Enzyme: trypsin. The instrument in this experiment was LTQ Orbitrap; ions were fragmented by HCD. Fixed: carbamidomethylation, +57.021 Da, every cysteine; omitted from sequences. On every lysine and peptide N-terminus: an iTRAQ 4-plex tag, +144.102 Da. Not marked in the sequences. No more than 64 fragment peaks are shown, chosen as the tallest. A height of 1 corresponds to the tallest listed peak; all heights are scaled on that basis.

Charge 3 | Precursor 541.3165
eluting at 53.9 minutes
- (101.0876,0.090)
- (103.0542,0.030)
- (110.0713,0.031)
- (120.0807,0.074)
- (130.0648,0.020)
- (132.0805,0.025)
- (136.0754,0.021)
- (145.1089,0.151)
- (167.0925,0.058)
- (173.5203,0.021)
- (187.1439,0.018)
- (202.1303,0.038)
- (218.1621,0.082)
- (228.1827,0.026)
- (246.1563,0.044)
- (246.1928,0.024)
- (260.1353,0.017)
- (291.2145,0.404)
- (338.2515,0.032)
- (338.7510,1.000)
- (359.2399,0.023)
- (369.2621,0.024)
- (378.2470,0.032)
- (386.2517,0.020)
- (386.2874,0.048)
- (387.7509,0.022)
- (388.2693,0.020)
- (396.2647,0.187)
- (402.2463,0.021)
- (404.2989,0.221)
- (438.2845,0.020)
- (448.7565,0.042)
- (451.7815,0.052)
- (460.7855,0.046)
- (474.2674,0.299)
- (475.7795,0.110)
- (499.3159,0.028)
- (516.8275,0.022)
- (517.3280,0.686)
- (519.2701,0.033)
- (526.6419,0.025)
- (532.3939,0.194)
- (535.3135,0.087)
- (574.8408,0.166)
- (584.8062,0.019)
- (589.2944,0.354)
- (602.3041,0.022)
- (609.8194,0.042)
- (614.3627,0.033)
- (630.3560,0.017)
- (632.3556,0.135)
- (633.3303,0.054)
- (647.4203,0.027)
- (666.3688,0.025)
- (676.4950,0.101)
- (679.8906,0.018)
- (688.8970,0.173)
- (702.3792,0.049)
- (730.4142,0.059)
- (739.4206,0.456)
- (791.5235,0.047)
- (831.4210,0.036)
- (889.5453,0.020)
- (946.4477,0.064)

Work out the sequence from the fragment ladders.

Precursor at m/z 541.3165 and 3+, hence neutral mass 1620.928 Da.

y series, C-terminal residue first, counted from water plus a proton (19.018):
y1 291.2145: +272.1967 = K(+144.10)
y2 404.2989: +113.0844 = L/I
y3 676.4950: +272.1961 = K(+144.10)
y4 791.5235: +115.0285 = D
Delta mass, final y ion to intact peptide (MH+): 830.41 = a stretch that the mass alone does not identify

Take a proton (1.007) as the start and read the b series from the N-terminus:
b1 246.1563: +245.1490 = T with the terminal +144.10
b2 359.2399: +113.0836 = L/I
b3 474.2674: +115.0275 = D
b4 589.2944: +115.0270 = D
b5 702.3792: +113.0848 = L/I
b6 831.4210: +129.0418 = E
b7 946.4477: +115.0267 = D
From the end of the b ladder to the whole peptide (MH+, less water): 657.48 = a stretch that the mass alone does not identify

The peptide matched here is TIDDLEDKLK; its mass is calculated as 1620.930 Da. Telling L from I takes more than these masses.

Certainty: very strong, 99%
Labelled peaks: 145.1089 (intact tag); 218.1621 (a1); 246.1563 (b1); 291.2145 (y1); 338.7510 (y3++); 359.2399 (b2); 386.2874 (y2-H2O); 387.7509 (y4-NH3++); 396.2647 (y4++); 404.2989 (y2); 451.7815 (y5-H2O++); 460.7855 (y5++); 474.2674 (b3); 517.3280 (y6++); 535.3135 (precursor-H2O+++); 574.8408 (y7++); 589.2944 (b4); 630.3560 (LEDK internal); 632.3556 (y8++); 666.3688 (b9++); 676.4950 (y3); 679.8906 (y9-H2O++); 688.8970 (y9++); 702.3792 (b5); 791.5235 (y4); 831.4210 (b6); 946.4477 (b7)